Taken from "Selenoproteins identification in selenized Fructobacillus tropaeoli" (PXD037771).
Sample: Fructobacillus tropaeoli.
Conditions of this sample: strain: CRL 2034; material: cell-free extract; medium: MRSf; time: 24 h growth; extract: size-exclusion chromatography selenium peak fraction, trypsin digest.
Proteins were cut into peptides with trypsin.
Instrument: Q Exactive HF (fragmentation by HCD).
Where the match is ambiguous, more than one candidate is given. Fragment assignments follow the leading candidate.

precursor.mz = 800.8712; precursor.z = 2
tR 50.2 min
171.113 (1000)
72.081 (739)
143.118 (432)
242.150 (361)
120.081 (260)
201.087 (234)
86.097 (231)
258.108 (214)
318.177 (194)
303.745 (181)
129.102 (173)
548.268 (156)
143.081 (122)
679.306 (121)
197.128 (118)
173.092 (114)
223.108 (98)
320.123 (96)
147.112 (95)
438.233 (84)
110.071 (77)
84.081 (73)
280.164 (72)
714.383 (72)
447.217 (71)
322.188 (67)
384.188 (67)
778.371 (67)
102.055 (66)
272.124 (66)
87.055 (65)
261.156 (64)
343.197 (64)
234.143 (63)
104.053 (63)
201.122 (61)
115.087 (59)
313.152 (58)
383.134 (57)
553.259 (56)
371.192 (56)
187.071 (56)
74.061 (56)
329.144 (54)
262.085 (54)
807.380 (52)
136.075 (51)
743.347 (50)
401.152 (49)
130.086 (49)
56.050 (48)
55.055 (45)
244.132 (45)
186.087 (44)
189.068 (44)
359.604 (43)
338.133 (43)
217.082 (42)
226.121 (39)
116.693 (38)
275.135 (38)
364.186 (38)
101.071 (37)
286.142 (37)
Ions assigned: y1 +K at 147.112, y2 +N at 261.156, y3 +G at 318.177, y4 +E at 447.217, y5 +T at 548.268, y6 +M at 679.306, y7 +V at 778.371, b2 +VA at 171.113, b3 +A at 242.150, b4 +E at 371.192, y1-H2O at 129.102, y1-NH3 at 130.086, y2-NH3 at 244.132, a2 at 143.118, a4 at 343.197, int(AA-CO) at 115.087, int(AA) at 143.081, int(AE-CO) at 173.092, int(EG) at 187.071, int(GM) at 189.068, int(AE) at 201.087, int(AEG) at 258.108, int(AAE) at 272.124, int(AAEG) at 329.144, int(TYV) at 364.186, Imm-V at 72.081, Imm-T at 74.061, Imm-K-NH3 at 84.081, Imm-N at 87.055, Imm-E at 102.055, Imm-M at 104.053, Imm-Y at 136.075
Matches:
1. VAAEGMTYVMTEGNK (prob. 99%)
Modified residues: none | Chemical formula: C67H109N17O24S2 | Explained intensity: 68% | Bond coverage: 10 of 14 | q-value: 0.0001 | Protein match: Elongation factor Ts (tsf, A0A3F3GZQ5) | Location: 55-69 | Protein's organism: Fructobacillus tropaeoli | Order not fixed by the main ion series: V1-A2, G5-Y8